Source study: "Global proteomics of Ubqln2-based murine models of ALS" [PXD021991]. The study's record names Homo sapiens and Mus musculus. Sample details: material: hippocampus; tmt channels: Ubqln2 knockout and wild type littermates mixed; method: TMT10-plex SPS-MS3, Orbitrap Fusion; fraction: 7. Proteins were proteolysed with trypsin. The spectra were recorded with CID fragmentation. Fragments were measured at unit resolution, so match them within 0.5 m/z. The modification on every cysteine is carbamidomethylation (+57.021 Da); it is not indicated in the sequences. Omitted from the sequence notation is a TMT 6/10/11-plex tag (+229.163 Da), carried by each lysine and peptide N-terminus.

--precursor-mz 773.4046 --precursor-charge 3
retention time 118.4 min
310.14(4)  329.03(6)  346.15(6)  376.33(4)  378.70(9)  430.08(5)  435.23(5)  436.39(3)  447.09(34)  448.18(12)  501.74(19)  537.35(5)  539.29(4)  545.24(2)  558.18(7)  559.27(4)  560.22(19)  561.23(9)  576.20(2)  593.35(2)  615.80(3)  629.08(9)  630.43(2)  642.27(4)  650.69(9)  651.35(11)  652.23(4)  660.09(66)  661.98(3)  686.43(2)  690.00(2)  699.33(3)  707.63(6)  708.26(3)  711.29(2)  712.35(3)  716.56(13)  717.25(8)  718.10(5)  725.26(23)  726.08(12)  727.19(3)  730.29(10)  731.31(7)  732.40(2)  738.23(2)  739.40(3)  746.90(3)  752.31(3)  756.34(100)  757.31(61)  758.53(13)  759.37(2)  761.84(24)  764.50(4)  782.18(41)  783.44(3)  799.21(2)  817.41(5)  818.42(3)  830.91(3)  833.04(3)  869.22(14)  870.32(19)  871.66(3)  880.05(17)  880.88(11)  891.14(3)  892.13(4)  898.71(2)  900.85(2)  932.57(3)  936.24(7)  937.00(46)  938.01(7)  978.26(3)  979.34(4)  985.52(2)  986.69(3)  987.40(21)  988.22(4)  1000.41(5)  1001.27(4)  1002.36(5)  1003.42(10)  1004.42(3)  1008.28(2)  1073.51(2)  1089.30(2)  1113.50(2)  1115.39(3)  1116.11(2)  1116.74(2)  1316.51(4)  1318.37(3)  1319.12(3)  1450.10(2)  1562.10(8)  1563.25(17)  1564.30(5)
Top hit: VTQATSNASNDMLPVITGNR (confident)
Modified residues: only the fixed ones | Chemical formula: C93[13C]4H165N28[15N]O34S | Calculated monoisotopic mass: 2317.1899 Da | Mass error: +0.9 ppm | Bonds covered: 10 of 19 | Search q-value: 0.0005 | Protein: Inositol polyphosphate-4-phosphatase type I A (Inpp4a, D3Z230) | Protein's organism: Mus musculus | Residues whose order the peaks leave open: V1-T5, N7-A8, S9-N10, P14-V15, G18-R20
Interpreted peaks:
| m/z | ion |
|---|---|
| 346.15 | y3 +GNR |
| 447.09 | y4 +T |
| 560.22 | y5 +I |
| 756.34 | y7 +PV |
| 378.70 | y7²⁺ |
| 869.22 | y8 +L |
| 1000.41 | y9 +M |
| 1115.39 | y10 +D |
| 1316.51 | y12 +SN |
| 730.29 | b5 |
| 817.41 | b6 +S |
| 1002.36 | b8 +NA |
| 501.74 | b8²⁺ |
| 660.09 | b11²⁺ +SND |
| 725.26 | b12²⁺ +M |
| 782.18 | b13²⁺ +L |
| 880.05 | b15²⁺ +PV |
| 987.40 | b17²⁺ +IT |
| 642.27 | y6-NH3 |
| 712.35 | b5-H2O |
| 650.69 | b11-H2O²⁺ |
| 448.18 | y4+i |
| 561.23 | y5+i |
| 757.31 | y7+i |
| 818.42 | b6+i |
| 1001.27 | y9+i |